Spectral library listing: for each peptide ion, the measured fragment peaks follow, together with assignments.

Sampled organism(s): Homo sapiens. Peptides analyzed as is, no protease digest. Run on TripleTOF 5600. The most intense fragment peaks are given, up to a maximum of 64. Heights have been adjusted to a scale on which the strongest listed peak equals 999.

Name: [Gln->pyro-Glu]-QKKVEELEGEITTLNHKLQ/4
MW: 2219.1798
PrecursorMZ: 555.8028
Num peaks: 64
147.077 452 y1
187.071 309
203.109 390
215.142 213
243.132 248 y2-NH3
252.102 209
257.159 187
266.161 249
388.258 186 y3
393.246 265
466.256 255
476.271 194
479.262 470
493.275 313
493.296 202
525.312 356 y4
525.324 514
550.344 275
578.336 203 b5-H2O
596.347 213 b5
618.837 216 y11-NH3^2
639.359 830 y5
682.873 248 y12-H2O^2
695.382 435
707.373 424 b6-H2O
707.404 208
709.420 208
725.376 524
725.388 431 b6
725.400 416
725.413 209
735.432 233
752.444 235 y6
752.466 253
790.450 532
808.462 192
808.473 275
810.465 434
810.485 567
820.448 297 b7-H2O
838.472 478 b7
853.474 483
853.490 353 y7
853.504 401
931.465 228
937.520 407 y8-NH3
954.522 413
954.549 229 y8
954.560 342
967.507 490 b8
1067.640 465 y9
1101.604 448
1153.560 565 b10
1253.674 602 y11
1253.706 999
1253.742 348
1277.754 345
1364.695 252 y12-H2O
1382.709 568 y12
1382.748 810
1382.785 316
1495.861 418
2220.345 763
2368.485 192
Conf.: confident